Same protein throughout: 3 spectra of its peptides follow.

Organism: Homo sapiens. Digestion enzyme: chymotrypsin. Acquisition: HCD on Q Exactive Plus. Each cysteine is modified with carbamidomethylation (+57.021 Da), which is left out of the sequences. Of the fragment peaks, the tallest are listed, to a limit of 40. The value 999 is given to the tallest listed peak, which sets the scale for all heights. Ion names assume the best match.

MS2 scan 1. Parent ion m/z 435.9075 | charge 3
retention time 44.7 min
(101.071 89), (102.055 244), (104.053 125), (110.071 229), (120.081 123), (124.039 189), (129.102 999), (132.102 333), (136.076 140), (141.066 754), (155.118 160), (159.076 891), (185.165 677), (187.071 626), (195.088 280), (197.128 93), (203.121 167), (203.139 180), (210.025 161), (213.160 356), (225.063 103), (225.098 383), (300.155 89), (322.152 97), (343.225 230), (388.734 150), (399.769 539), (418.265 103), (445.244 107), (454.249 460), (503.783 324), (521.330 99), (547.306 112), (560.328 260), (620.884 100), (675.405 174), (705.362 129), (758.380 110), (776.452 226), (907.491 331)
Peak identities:
- y1, 132.102
- y2, 203.139
- y4, 418.265
- y5, 547.306
- y6, 675.405
- y7, 776.452
- y8, 907.491
- y8^2, 454.249
- y9^2, 503.783
- y10^2, 560.328
- b2, 187.071
- b3, 300.155
- y8-H2O^2, 445.244
- a2, 159.076
- int LV-CO, 185.165
- int LV, 213.160
- imm(E), 102.055
- imm(M), 104.053
Ranking: {"GELVMTKESKAL": "99%"}

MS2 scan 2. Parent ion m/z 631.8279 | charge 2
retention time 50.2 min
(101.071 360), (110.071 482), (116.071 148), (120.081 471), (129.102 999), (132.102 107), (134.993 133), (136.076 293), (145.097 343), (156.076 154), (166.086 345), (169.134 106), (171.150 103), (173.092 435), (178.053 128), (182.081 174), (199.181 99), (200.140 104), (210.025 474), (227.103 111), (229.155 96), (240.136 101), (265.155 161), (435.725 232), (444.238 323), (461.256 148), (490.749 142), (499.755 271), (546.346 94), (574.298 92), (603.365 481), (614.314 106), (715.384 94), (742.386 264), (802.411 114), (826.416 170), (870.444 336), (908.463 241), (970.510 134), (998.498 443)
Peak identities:
- y1, 166.086
- y2, 265.155
- b2, 173.092
- b7, 742.386
- b8, 870.444
- b8^2, 435.725
- b9, 998.498
- b9^2, 499.755
- b9-H2O^2, 490.749
- a2, 145.097
- a9, 970.510
- imm(Q), 101.071
- imm(F), 120.081
Ranking: {"TALDRGQQQVF": "99%"}

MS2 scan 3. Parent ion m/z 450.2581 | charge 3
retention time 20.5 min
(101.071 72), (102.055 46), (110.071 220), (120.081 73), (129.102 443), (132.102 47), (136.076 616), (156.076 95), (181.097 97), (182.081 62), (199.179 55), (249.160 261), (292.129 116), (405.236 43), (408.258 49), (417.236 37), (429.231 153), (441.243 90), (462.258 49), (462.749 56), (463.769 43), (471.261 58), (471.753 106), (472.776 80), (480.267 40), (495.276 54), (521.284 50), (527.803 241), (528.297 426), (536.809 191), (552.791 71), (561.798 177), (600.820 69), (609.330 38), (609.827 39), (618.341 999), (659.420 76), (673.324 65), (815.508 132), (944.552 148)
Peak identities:
- y1, 132.102
- y5, 659.420
- y7, 815.508
- y7^2, 408.258
- y8, 944.552
- y8^2, 472.776
- y9^2, 536.809
- y10^2, 618.341
- b10^2, 609.330
- y9-H2O^2, 527.803
- y9-NH3^2, 528.297
- y10-NH3^2, 609.827
- b6-NH3, 673.324
- b10-NH3^2, 600.820
- a2, 249.160
- int YQ, 292.129
- imm(Q), 101.071
- imm(E), 102.055
- imm(Y), 136.076
Ranking: {"IYQEGVKRKDL": "99%"}

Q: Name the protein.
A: Trifunctional enzyme subunit alpha, mitochondrial (HADHA, P40939).

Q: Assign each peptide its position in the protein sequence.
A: GELVMTKESKAL (328-339), TALDRGQQQVF (395-405), IYQEGVKRKDL (638-648).

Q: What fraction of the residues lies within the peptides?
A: 4% of the sequence (34 out of 763 residues).